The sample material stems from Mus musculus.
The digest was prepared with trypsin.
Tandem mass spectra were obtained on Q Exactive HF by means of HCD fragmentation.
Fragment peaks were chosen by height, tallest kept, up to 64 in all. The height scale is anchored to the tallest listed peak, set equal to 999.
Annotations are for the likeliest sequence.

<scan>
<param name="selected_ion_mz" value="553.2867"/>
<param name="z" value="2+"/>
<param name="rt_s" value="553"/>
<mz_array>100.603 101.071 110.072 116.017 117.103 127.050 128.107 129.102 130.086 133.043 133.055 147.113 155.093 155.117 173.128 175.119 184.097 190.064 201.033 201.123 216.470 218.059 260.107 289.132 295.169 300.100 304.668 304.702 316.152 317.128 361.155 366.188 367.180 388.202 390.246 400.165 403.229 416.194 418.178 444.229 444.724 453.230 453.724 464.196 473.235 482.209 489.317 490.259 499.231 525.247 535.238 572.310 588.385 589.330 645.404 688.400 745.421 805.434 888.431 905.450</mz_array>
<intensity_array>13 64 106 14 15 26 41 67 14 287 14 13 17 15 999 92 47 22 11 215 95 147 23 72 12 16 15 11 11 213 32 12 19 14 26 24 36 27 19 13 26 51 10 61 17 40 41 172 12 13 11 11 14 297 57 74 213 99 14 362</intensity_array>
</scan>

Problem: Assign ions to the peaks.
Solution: 175.12: y1, 403.23: y2, 490.26: y3, 589.33: y4, 295.17: y4 2+, 688.40: y5, 745.42: y6, 905.45: y7, 453.23: y7 2+, 201.12: b2, 361.16: b3, 418.18: b4, 473.24: y3-NH3, 888.43: y7-NH3, 444.23: y7-H2O 2+, 400.17: b4-H2O, 499.23: b5-H2O, 173.13: a2, 190.06: internal-C[Carbamidomethyl]G-CO, 218.06: internal-C[Carbamidomethyl]G, 260.11: internal-VC[Carbamidomethyl], 316.15: internal-SK[Succinyl], 317.13: internal-VC[Carbamidomethyl]G, 416.19: internal-VC[Carbamidomethyl]GV, 133.04: Imm-C(cam)

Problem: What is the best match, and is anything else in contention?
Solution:
#1 TVC[Carbamidomethyl]GVVSK[Succinyl]R, probability 99%

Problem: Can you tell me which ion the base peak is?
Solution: m/z 173.128: a2, the first 2 residues (TV), charge 1+, minus CO.

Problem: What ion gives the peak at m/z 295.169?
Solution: At m/z 295.169 the ion is y4 2+, which denotes the last 4 residues (VSKR), charge 2+.

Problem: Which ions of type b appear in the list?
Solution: b2, b3 and b4.